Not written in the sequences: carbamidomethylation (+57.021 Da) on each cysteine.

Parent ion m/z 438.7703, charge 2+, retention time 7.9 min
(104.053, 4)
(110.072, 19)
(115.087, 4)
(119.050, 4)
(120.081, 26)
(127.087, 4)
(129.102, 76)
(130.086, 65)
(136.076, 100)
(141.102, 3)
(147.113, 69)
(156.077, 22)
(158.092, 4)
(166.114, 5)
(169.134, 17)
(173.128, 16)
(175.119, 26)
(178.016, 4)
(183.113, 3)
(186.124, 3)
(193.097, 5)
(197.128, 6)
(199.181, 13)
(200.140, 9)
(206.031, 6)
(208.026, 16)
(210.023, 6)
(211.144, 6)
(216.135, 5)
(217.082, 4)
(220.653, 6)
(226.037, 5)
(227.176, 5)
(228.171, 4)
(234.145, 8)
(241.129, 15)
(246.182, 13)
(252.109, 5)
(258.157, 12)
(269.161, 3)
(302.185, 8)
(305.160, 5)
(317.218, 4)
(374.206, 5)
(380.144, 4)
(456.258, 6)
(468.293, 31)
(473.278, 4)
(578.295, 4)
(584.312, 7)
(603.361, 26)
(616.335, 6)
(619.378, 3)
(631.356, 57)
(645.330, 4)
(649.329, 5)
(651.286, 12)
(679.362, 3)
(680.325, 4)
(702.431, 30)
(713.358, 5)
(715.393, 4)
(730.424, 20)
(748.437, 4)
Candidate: TRPLYVK (98%)
Modified residues: none | Formula: C41H69N11O10 | Bond coverage: 4 of 6 | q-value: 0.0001 | Protein: Flagellar associated protein (CHLRE_12g536600v5, A0A2K3D574) | Protein positions: 2473-2479 | Taxon: Chlamydomonas reinhardtii | Observed mass: 875.526 Da | Order not shown by the fragments: T1-R2, P3-L4
Peak annotations: 147.113 y1 +K; 246.182 y2 +V; 619.378 y5 +PLY; 258.157 b2 +TR; 468.293 b4 +PL; 631.356 b5 +Y; 730.424 b6 +V; 129.102 y1-H2O; 130.086 y1-NH3; 228.171 y2-H2O; 241.129 b2-NH3; 603.361 a5; 702.431 a6; 211.144 internal PL; 374.206 internal PLY; 473.278 internal PLYV; 136.076 Imm-Y

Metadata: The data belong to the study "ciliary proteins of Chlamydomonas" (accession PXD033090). The biological material was derived from Chlamydomonas reinhardtii. The study asks how different transition zone proteins control the protein composition of cilia in Chlamydomonas reinhardtii. Cilia were isolated from wild type and three transition zone mutants (tctn1, cep290, nphp4) and profiled by label-free proteomics. Proteins were subjected to digestion with trypsin. Mass spectrometer Q Exactive HF, fragmentation HCD.